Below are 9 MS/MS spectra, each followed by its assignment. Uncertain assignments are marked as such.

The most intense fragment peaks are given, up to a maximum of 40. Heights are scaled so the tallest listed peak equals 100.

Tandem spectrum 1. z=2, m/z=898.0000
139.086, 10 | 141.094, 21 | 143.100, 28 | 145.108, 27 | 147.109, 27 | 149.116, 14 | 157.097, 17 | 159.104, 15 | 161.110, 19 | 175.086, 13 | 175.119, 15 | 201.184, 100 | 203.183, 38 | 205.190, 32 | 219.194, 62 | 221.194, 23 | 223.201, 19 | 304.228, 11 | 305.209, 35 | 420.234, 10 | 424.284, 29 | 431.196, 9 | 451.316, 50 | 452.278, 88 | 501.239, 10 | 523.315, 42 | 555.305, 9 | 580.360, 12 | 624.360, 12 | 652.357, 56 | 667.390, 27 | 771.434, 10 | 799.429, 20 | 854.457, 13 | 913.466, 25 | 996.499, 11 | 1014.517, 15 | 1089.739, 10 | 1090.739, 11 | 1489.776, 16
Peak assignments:
451.316 y(1) +K(+304.21)
580.360 y(2) +E
667.390 y(3) +S
452.278 b(1) +(+304.21)-F
523.315 b(2) +A
652.357 b(3) +E
799.429 b(4) +F
913.466 b(5) +N
1014.517 b(6) +T
996.499 b(6)-18
424.284 a(1)
624.360 a(3)
771.434 a(4)
305.209 whole tag
Peptide candidates:
* (+304.21)-FAEFNTLSEK(+304.21) as its M+1 isotope (confidence 99%)
Chemical formula: C68[13C]14H128N18[15N]2O24
Protein match: Calmodulin (PHATRDRAFT_30394, B7GAU1)
Measured neutral mass: 1793.985 Da (M+1 peak)
Residues the ladder does not order: none

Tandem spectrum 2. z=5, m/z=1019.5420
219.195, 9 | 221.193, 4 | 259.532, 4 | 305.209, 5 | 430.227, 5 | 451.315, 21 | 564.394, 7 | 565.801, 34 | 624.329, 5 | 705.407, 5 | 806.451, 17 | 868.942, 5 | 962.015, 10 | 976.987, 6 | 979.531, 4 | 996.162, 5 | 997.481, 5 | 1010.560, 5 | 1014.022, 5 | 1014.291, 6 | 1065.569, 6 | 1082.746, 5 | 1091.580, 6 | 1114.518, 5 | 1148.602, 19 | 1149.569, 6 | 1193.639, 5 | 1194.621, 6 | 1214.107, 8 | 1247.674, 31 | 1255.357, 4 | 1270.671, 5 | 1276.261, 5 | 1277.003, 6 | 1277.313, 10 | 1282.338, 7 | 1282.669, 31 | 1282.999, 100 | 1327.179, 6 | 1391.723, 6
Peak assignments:
451.315 y(1) +K(+304.21)
564.394 y(2) +L
1065.569 y(6)
1194.621 y(7) +E
1282.669 y(28)^3+
705.407 b(4)
806.451 b(5) +T
1091.580 b(8) +PST
1148.602 b(9) +G
1247.674 b(10) +V
305.209 whole tag
1282.999 y(28)^3+ isotope
Peptide candidates:
* (+304.21)-TVAETPSTGVPGIESPAFEK(+304.21)FVETDAFQQLLEN(+0.98)EEQLK(+304.21) as its M+1 isotope (confidence 55%)
* (+304.21)-TVAETPSTGVPGIESPAFEK(+304.21)FVETDAFQQLLENEEQLK(+304.21) as its M+2 isotope (confidence 15%)
* (+304.21)-TVAETPSTGVPGIESPAFEK(+304.21)FVETDAFQQLLENEEQ(+0.98)LK(+304.21) as its M+1 isotope (confidence 15%)
Protein match: Uncharacterized protein (PHATRDRAFT_50191, B7GD91)
Measured neutral mass: 5092.674 Da (M+1 peak)

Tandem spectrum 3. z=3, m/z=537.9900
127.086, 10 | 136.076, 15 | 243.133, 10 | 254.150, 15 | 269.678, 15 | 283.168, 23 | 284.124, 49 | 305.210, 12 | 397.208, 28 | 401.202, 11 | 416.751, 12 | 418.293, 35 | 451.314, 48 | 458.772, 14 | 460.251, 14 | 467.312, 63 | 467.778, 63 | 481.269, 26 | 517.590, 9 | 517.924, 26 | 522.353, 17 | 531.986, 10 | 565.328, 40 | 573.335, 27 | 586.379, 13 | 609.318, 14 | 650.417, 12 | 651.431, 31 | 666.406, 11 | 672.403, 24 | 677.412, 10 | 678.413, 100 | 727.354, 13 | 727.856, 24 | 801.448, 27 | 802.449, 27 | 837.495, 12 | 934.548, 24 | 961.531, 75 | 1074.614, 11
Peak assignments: -
Peptide candidates: no confident match
Measured neutral mass: 1610.948 Da

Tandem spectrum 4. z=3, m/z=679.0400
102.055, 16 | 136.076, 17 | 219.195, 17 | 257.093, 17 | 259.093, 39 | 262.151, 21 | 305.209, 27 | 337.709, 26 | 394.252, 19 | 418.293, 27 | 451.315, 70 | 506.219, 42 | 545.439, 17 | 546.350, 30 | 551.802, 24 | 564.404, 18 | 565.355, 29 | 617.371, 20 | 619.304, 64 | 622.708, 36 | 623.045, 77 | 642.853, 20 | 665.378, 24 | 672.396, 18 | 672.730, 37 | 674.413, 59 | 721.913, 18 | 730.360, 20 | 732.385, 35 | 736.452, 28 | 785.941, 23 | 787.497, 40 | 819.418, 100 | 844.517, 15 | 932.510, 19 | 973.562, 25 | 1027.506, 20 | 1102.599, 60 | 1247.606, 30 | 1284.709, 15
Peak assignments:
262.151 y(2) +SR
506.219 y(4) +ED
619.304 y(5) +L
732.385 y(6) +L
819.418 y(7) +S
932.510 y(8) +I
1247.606 y(11) +GEE
418.293 b(1) +(+304.21)-I
546.350 b(2) +Q
674.413 b(3) +Q
787.497 b(4) +I
844.517 b(5) +G
973.562 b(6) +E
1102.599 b(7) +E
1284.709 b(9)-18
259.093 int EE
102.055 E immonium
305.209 whole tag
Peptide candidates:
* (+304.21)-IQQIGEEISLLEDSR as its M+1 isotope (confidence 99%)
Chemical formula: C80[13C]7H148N23[15N]O31
Protein match: AAA+ ATPase domain-containing protein (PTTT1_LOCUS12821, A0A8J9SS73)
Measured neutral mass: 2034.098 Da (M+1 peak)
Residues the ladder does not order: E12-D13, S14-R15

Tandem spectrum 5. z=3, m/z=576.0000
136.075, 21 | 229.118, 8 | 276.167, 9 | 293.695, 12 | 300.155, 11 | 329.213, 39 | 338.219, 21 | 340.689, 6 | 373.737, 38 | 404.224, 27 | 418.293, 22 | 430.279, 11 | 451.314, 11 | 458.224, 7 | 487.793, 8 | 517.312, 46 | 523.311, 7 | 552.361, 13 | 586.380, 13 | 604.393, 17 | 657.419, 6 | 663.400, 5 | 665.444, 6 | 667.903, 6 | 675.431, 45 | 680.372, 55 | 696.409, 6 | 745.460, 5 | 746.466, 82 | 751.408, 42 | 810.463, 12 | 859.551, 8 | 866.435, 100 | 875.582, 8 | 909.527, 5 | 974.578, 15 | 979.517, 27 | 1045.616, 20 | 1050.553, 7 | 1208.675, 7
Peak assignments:
276.167 y(2) +TR
404.224 y(3) +Q
517.312 y(4) +I
680.372 y(5) +Y
340.689 y(5)^2+
751.408 y(6) +A
866.435 y(7) +D
979.517 y(8) +L
1050.553 y(9) +A
418.293 b(1) +(+304.21)-L
604.393 b(3) +VS
675.431 b(4) +A
746.466 b(5) +A
859.551 b(6) +L
974.578 b(7) +D
1045.616 b(8) +A
1208.675 b(9) +Y
586.380 b(3)-18
657.419 b(4)-18
229.118 int LD
300.155 int ALD
136.075 Y immonium
Peptide candidates:
* (+304.21)-LVSAALDAYIQTR as its M+1 isotope (confidence 99%)
Chemical formula: C70[13C]7H129N20[15N]O23
Protein match: 26S proteasome non-ATPase regulatory subunit 1/RPN2 N-terminal domain-containing protein (PTTT1_LOCUS51510, A0A8J9X779)
Measured neutral mass: 1724.978 Da (M+1 peak)
Residues the ladder does not order: V2-S3, T12-R13

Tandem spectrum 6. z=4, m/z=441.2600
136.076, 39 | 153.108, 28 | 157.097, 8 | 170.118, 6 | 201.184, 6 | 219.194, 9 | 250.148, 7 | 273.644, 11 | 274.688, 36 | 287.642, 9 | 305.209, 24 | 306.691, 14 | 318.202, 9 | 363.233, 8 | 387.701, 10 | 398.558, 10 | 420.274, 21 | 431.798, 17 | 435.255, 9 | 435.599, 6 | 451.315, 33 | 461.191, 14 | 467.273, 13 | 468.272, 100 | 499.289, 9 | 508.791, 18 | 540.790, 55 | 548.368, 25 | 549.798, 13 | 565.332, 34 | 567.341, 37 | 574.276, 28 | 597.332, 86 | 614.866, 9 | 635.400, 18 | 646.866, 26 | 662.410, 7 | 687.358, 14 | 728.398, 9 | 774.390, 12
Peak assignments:
451.315 y(1) +K(+304.21)
662.410 y(3) +PN
467.273 y(5)^2+ +RD
540.790 y(6)^2+ +M(+15.99)
597.332 y(7)^2+ +L
398.558 y(7)^3+
646.866 y(8)^2+ +V
468.272 b(1) +(+304.21)-Y
567.341 b(2) +V
549.798 b(6)^2+
508.791 y(6)-64^2+
565.332 y(7)-64^2+
614.866 y(8)-64^2+
136.076 Y immonium
305.209 whole tag
Peptide candidates:
* (+304.21)-YVLM(+15.99)RDPNK(+304.21) as its M+2 isotope (confidence 95%)
Chemical formula: C64[13C]14H130N20[15N]2O21S
Protein match: Eukaryotic translation initiation factor 3 subunit D (PTTT1_LOCUS9640, A0A8J9S1W0)
Measured neutral mass: 1761.011 Da (M+2 peak)
Residues the ladder does not order: R5-D6, P7-N8

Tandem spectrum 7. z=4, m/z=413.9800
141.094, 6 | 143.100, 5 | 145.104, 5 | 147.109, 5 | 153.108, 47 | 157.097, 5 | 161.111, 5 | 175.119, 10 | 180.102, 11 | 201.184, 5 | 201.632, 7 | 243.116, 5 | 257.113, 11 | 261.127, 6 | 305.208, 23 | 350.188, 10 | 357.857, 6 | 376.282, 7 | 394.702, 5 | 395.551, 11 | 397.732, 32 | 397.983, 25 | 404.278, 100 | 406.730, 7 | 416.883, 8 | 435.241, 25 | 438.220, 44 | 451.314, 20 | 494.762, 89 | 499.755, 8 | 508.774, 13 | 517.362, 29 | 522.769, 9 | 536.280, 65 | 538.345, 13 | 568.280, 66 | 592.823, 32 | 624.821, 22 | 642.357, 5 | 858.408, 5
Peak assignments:
175.119 y(1) +R
201.632 y(3)^2+ +AR
394.702 y(6)^2+ +QEE
438.220 y(7)^2+ +S
494.762 y(8)^2+ +L
568.280 y(9)^2+ +M(+15.99)
624.821 y(10)^2+ +I
416.883 y(10)^3+
404.278 b(1) +(+304.21)-V
517.362 b(2) +I
858.408 y(7)-17
536.280 y(9)-64^2+
592.823 y(10)-64^2+
376.282 a(1)
397.732 prec-64^4+
261.127 int IM(+15.99)
397.983 prec-64^4+ isotope
Peptide candidates:
* (+304.21)-VIM(+15.99)LSQEEARR as its M+1 isotope (confidence 99%)
Chemical formula: C62[13C]7H122N21[15N]O22S
Protein match: ATP-dependent clp protease ATP-binding subunit (clpC, A0A6B9XNB8)
Measured neutral mass: 1651.891 Da (M+1 peak)
Residues the ladder does not order: Q6-E8, A9-R10

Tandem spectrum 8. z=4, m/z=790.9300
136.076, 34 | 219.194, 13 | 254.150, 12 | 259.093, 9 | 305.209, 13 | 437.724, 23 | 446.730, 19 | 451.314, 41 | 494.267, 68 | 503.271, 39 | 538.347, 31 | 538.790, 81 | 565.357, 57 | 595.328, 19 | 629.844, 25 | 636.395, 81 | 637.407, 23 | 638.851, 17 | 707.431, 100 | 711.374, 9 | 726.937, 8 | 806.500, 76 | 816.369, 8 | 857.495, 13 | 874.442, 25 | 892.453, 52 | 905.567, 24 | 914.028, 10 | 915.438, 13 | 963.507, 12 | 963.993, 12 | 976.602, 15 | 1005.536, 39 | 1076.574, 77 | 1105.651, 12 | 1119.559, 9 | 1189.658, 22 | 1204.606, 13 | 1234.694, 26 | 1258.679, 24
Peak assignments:
451.314 y(1) +K(+304.21)
565.357 y(2) +N
636.395 y(3) +A
707.431 y(4) +A
806.500 y(5) +V
905.567 y(6) +V
976.602 y(7) +A
1105.651 y(8) +E
1234.694 y(9) +E
892.453 b(5)
1005.536 b(6) +I
1076.574 b(7) +A
1189.658 b(8) +L
874.442 b(5)-18
1258.679 b(9)-18
259.093 int EE
136.076 Y immonium
305.209 whole tag
Peptide candidates:
* (+304.21)-EIDETIALSYSATNIEEAVVAANK(+304.21) as its M+1 isotope (confidence 85%)
* (+304.21)-EIDETIALSYSATN(+0.98)IEEAVVAANK(+304.21) (confidence 10%)
Chemical formula: C124[13C]14H227N33[15N]2O48
Protein match: Carbamoyl-phosphate synthase (glutamine-hydrolyzing) (PTTT1_LOCUS19455, A0A8J9TBH4)
Measured neutral mass: 3159.691 Da (M+1 peak)
Residues the ladder does not order: E1-T5, S9-I15

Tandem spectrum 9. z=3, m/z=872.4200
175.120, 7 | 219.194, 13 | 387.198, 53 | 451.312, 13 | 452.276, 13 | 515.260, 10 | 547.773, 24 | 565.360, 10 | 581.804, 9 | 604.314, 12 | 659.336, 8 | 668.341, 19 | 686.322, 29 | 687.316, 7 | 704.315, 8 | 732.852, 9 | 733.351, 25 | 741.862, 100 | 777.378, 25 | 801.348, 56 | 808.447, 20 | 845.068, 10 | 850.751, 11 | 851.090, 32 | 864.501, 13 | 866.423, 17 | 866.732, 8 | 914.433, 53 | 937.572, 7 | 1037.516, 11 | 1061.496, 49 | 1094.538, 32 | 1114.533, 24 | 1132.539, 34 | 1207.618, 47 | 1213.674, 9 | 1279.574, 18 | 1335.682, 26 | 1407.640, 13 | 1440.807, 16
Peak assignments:
175.120 y(1) +R
387.198 y(3) +PD
515.260 y(4) +Q
686.322 y(6) +GN
801.348 y(7) +D
914.433 y(8) +L
1061.496 y(9) +F
1132.539 y(10) +A
1279.574 y(11) +M(+15.99)
1407.640 y(12) +Q
704.315 y(12)^2+
452.276 b(1) +(+304.21)-F
565.360 b(2) +L
808.447 b(4) +NE
1037.516 b(6) +DN
1094.538 b(7) +G
1207.618 b(8) +L
1335.682 b(9) +Q
1114.533 y(10)-18
850.751 prec-64^3+
866.423 prec-17^3+
851.090 prec-64^3+ isotope
Peptide candidates:
* (+304.21)-FLNEDNGLQM(+15.99)AFLDGNQPDR as its M+1 isotope (confidence 99%)
Chemical formula: C105[13C]7H172N31[15N]O38S
Protein match: Amine oxidase (PTTT1_LOCUS12272, A0A8J9X259)
Measured neutral mass: 2614.238 Da (M+1 peak)
Residues the ladder does not order: N3-E4, D5-N6, G15-N16, P18-D19

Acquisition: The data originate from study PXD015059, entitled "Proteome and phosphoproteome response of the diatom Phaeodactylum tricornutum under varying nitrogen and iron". Organism of origin: Phaeodactylum tricornutum. Proteins were cut into peptides with trypsin. Spectra were acquired on LTQ Orbitrap Velos.